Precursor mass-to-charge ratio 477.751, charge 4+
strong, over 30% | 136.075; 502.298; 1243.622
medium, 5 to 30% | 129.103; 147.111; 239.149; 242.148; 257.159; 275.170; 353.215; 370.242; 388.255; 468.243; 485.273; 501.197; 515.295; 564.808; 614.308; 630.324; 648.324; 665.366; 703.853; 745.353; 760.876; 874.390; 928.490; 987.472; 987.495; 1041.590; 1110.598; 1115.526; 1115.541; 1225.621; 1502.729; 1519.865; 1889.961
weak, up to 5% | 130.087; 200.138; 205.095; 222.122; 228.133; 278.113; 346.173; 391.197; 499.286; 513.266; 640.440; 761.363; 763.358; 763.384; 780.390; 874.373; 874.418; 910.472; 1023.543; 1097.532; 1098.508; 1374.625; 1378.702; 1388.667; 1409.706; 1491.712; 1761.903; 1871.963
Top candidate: KQLEDGRTLSDYNIQK
Confidence: confident, 99%
Theoretical neutral mass: 1906.9749 Da | Intensity explained: 74%
Ions assigned: 129.10 y1-H2O; 130.09 y1-NH3; 136.08 Y immonium; 147.11 y1; 200.14 internal-NI-CO; 228.13 internal-NI; 239.15 b2-H2O; 242.15 internal-QL; 257.16 b2; 275.17 y2; 278.11 internal-YN; 353.22 b3-NH3; 370.24 b3; 388.26 y3; 391.20 internal-YNI; 485.27 y4-NH3; 499.29 b4; 502.30 y4; 564.81 b10 2+; 614.31 b5; 648.32 y5-NH3; 665.37 y5; 703.85 b12 2+; 760.88 b13 2+; 761.36 y13-NH3 2+; 763.36 y6-NH3; 780.39 y6; 910.47 b8-H2O; 928.49 b8; 1023.54 b9-H2O; 1041.59 b9; 1110.60 b10-H2O; 1225.62 b11-H2O; 1243.62 b11; 1388.67 b12-H2O; 1409.71 y12; 1502.73 b13-H2O; 1761.90 b15

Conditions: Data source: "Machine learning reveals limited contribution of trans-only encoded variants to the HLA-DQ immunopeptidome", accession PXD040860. Sample from Homo sapiens. Conditions of this sample: run type: fraction series; strain: IHW09060; material: HLA-homozygous B lymphoblastoid cells; medium: RPMI with 15% fetal bovine serum and sodium pyruvate; extract: HLA-DQ-bound peptides (SPVL3 antibody affinity eluate); fraction: RP-HPLC fraction 18. Take into account that no protease digestion was applied to these peptides. Spectrometer: TripleTOF 5600.